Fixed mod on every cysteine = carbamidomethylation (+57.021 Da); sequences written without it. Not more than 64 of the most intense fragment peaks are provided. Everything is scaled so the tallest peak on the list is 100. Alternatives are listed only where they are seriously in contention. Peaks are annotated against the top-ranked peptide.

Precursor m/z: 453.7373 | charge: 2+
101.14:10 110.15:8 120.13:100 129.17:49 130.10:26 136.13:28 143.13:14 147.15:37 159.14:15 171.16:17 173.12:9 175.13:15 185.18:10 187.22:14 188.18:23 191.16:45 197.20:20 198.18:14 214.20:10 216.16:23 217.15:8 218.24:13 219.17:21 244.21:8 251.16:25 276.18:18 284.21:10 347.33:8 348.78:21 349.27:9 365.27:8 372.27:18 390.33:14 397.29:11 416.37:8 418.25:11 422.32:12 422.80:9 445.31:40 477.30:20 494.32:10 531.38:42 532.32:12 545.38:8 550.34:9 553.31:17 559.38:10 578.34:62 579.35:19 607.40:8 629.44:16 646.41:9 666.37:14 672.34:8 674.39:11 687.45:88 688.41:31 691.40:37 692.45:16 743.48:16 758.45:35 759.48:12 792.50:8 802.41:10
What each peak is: y1-H2O (129.17); y1 (147.15); imm. W (159.14); a2 (188.18); b2 (216.16); y3-H2O (372.27); y3 (390.33); y4 (477.30); y5 (578.34); y5 isotope (579.35); y6-NH3 (674.39); y6 (691.40); y6 isotope (692.45); y7 (792.50)
Putative peptide: NTITSGWK
Confidence in the match: firm, 99%
Chemical formula: C40H63N11O13
Theoretical neutral mass: 905.4607 Da
Precursor error: -0.7 ppm
Matched intensity: 27%
Cleavages seen: 6 of 7
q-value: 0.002
Order not shown by the fragments: G6-W7

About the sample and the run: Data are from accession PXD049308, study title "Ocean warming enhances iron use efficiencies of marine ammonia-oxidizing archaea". The sample under study is from Nitrosopumilus maritimus SCM1. Recorded for this sample: strain: SCM1; material: whole cells; medium: trace metal clean medium with 1 mM ammonia. Cleaved with trypsin. MS/MS acquired on Orbitrap Fusion. Low-resolution MS/MS; allow 0.5 m/z on fragment masses.